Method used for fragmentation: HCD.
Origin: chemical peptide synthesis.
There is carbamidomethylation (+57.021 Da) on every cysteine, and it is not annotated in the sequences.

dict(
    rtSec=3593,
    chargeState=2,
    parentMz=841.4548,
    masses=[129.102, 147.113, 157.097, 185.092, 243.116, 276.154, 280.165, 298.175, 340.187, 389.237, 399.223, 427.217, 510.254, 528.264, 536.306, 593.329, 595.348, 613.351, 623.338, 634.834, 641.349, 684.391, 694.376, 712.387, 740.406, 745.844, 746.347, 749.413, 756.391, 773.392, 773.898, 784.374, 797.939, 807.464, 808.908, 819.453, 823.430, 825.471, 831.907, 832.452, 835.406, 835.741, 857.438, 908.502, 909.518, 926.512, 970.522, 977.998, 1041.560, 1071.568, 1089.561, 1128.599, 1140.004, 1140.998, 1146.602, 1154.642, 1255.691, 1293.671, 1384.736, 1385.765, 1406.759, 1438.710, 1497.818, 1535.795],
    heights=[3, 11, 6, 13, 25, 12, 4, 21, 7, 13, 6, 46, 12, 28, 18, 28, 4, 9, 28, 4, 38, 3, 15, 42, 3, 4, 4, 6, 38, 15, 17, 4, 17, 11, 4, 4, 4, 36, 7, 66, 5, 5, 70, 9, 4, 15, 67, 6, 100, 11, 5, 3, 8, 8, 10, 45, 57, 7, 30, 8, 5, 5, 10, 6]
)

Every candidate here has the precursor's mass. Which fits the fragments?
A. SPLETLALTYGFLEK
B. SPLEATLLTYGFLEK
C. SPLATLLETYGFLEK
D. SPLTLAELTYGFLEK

Answer: A

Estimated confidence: almost certain
Fragment assignments: 129.10 (y1-H2O) | 147.11 (y1) | 157.10 (a2) | 185.09 (b2) | 276.15 (y2) | 280.17 (b3-H2O) | 298.18 (b3) | 340.19 (internal-PLE) | 389.24 (y3) | 399.22 (a4) | 427.22 (b4) | 510.25 (b5-H2O) | 528.26 (b5) | 536.31 (y4) | 593.33 (y5) | 613.35 (a6) | 623.34 (b6-H2O) | 641.35 (b6) | 684.39 (a7) | 694.38 (b7-H2O) | 712.39 (b7) | 740.41 (y13-H2O^2) | 749.41 (y13^2) | 756.39 (y6) | 797.94 (y14^2) | 807.46 (b8-H2O) | 825.47 (b8) | 832.45 (precursor-H2O^2) | 857.44 (y7) | 908.50 (b9-H2O) | 926.51 (b9) | 970.52 (y8) | 1041.56 (y9) | 1071.57 (b10-H2O) | 1128.60 (b11-H2O) | 1146.60 (b11) | 1154.64 (y10) | 1255.69 (y11) | 1293.67 (b12) | 1384.74 (y12) | 1406.76 (b13) | 1497.82 (y13) | 1535.80 (b14)